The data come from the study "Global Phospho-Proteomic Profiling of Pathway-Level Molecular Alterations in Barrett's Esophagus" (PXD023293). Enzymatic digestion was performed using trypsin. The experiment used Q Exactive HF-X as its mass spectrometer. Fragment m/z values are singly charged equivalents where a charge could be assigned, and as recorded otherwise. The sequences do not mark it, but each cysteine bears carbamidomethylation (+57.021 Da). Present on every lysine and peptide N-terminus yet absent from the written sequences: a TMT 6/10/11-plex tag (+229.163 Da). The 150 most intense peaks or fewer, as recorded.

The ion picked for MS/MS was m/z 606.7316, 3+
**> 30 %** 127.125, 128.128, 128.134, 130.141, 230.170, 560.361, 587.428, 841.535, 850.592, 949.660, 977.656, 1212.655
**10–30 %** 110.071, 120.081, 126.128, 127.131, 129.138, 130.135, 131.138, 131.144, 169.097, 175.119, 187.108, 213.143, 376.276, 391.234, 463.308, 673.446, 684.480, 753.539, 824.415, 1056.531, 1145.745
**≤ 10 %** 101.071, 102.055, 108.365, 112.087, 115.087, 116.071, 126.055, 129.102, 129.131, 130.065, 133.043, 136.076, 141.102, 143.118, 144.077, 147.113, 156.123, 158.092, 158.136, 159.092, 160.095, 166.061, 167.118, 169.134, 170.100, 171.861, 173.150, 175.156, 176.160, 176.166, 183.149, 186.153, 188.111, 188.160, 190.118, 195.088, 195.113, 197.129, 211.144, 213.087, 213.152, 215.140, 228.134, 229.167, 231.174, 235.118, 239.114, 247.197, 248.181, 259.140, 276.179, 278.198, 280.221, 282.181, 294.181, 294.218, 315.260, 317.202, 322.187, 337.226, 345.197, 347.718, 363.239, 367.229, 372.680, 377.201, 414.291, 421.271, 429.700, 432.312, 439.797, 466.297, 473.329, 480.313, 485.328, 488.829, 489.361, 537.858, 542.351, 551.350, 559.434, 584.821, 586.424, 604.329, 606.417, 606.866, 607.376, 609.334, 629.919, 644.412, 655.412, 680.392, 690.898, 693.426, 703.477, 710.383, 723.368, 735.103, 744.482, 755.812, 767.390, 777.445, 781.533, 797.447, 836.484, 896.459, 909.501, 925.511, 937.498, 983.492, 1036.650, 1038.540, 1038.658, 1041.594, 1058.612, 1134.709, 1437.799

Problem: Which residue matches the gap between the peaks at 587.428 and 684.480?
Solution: The gap equals 97.052 and corresponds to proline (P), which has a residue mass of 97.053.

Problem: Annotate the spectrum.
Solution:
376.276,y1
463.308,y2
560.361,y3
673.446,y4
337.226,y4^2
744.482,y5
841.535,y6
421.271,y6^2
1134.709,y9
587.428,b1
294.218,b1^2
684.480,b2
781.533,b3
439.797,b4^2
977.656,b5
537.858,b6^2
1145.745,b7
629.919,b8^2
542.351,y3-H2O
559.434,a1
753.539,a3
949.660,a5
282.181,int. PAL
294.181,int. PPV
391.234,int. PPPV
230.170,tag ion
126.128,tag reporter
127.125,tag reporter
127.131,tag reporter
128.128,tag reporter
128.134,tag reporter
129.131,tag reporter
129.138,tag reporter
130.135,tag reporter
130.141,tag reporter
131.138,tag reporter
131.144,tag reporter
231.174,tag ion+i

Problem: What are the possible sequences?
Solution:
1) KPPPVPALPSK | 99%

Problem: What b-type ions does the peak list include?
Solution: b1, b2, b3, b4, b5, b6, b7 and b8.

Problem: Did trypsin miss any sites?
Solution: Missed cleavages: none.

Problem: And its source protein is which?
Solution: E3 ubiquitin/ISG15 ligase TRIM25 (TRIM25, Q14258), residues 392 to 402.